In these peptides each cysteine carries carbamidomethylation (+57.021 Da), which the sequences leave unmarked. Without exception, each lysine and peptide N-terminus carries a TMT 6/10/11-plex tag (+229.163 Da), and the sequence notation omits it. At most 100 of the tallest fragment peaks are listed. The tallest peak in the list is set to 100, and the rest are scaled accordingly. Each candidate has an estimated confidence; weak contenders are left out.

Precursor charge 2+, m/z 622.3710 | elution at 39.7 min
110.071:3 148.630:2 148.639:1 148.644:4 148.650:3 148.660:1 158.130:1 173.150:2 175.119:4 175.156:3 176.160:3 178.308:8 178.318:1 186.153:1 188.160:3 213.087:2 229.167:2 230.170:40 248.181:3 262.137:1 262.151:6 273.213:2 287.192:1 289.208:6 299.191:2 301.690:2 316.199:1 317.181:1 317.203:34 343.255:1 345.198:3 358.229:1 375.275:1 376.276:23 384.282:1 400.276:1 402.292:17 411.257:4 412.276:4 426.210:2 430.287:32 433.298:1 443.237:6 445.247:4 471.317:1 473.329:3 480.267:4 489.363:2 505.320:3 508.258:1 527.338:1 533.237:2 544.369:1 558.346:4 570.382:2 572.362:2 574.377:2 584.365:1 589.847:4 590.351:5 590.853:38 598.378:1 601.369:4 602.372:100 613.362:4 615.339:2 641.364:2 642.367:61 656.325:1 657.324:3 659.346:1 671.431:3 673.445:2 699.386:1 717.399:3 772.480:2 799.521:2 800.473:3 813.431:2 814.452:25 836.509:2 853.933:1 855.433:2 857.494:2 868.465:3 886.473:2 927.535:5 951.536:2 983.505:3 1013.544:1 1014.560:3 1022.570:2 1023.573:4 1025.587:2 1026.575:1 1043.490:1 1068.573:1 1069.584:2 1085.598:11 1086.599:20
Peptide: SLPDPEK (prob. 0.99)
Formula: C50[13C]8H96N10[15N]2O17
Calculated mass: 1242.7225 Da
Error: +3.9 ppm
Explained intensity: 59%
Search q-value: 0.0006
Residues the ladder does not order: none
Ion assignments: internal PD = 213.09; tag ion = 230.17; a1 = 289.21; b1 = 317.20; y1 = 376.28; a2 = 402.29; b2-18 = 412.28; b2 = 430.29; y2 = 505.32; b3 = 527.34; y3-18 = 584.37; y3 = 602.37; prec-18^2 = 613.36; b4 = 642.37; y4-18 = 699.39; y4 = 717.40; y5 = 814.45; b6 = 868.47; y6 = 927.54

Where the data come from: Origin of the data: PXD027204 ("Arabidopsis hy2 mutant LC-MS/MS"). Origin (species): Arabidopsis thaliana. Sample details: strain: Col-4; material: seedlings; genotype: wild type; medium: half-strength Murashige and Skoog, 1% sucrose, agar; fraction: 5. Proteins were digested with trypsin. The measurements used Orbitrap Fusion Lumos as the mass spectrometer and HCD for fragmentation.